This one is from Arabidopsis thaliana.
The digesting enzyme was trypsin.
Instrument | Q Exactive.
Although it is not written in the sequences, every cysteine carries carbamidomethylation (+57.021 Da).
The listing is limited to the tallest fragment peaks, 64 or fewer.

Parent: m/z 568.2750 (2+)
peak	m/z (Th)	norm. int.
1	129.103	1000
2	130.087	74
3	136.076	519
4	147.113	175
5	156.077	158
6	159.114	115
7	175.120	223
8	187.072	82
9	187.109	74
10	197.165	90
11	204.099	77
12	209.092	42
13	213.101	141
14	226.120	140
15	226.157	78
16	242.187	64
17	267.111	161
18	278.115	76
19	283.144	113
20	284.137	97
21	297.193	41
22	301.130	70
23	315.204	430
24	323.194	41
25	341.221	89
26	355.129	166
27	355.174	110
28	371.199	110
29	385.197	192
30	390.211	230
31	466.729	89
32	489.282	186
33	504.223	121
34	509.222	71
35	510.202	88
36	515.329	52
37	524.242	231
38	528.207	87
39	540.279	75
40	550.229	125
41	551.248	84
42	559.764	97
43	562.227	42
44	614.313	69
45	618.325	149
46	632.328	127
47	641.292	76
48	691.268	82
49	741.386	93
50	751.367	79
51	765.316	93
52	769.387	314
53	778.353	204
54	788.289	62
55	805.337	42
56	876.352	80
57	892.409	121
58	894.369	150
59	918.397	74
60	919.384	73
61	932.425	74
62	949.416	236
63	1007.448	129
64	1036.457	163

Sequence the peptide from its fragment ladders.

In neutral form, the 2+ precursor at m/z 568.2750 has a mass of 1134.535 Da.

y fragments, read from the C-terminus, starting with one water and one proton (19.018):
y2 204.099: +185.081 = a gap that may be A + N, or G + Q (this step gives no order)
y4 504.223: +300.124 = a gap that may be H + Y, or N + W (this step gives no order)
y? 765.316: +261.093 = a gap that may be C(+57.02) + T, or F + N, or M(+15.99) + N (this step gives no order)
y? 894.369: +129.053 = E
y? 1007.448: +113.079 = L/I
What remains between the final y ion and the whole peptide (MH+)? 128.09 = K

We read the b series from the N-terminus, starting from a proton (1.007):
b2 242.187: +241.180 = a gap that may be K + L/I (this step gives no order)
b? 632.328: +390.141 = an unread stretch
b? 769.387: +137.059 = H
From the last b ion to the whole peptide (MH+ - H2O): 348.15 = an unread stretch

Between the cleavages of b 769.387 and y 204.099, by the precursor mass: 163.06 = Y

These singly charged ions give only part of the sequence: KLE{261.093}HY{185.081}. L stands for leucine or isoleucine, which have the same mass.

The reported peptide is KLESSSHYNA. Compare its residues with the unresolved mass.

261.093: SSS, 261.096 by calculation
185.081: NA, 185.080 by calculation
Its calculated mass is 1134.531 Da, and the precursor gives 1134.535.

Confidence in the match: confident, 99%
Fragment ions:
- 204.099: y2
- 504.223: y4
- 765.316: y7
- 894.369: y8
- 1007.448: y9
- 242.187: b2
- 632.328: b6
- 769.387: b7
- 385.197: b7^2
- 466.729: b8^2
- 187.072: y2-17
- 876.352: y8-18
- 614.313: b6-18
- 559.764: precursor-17^2
- 136.076: imm. Y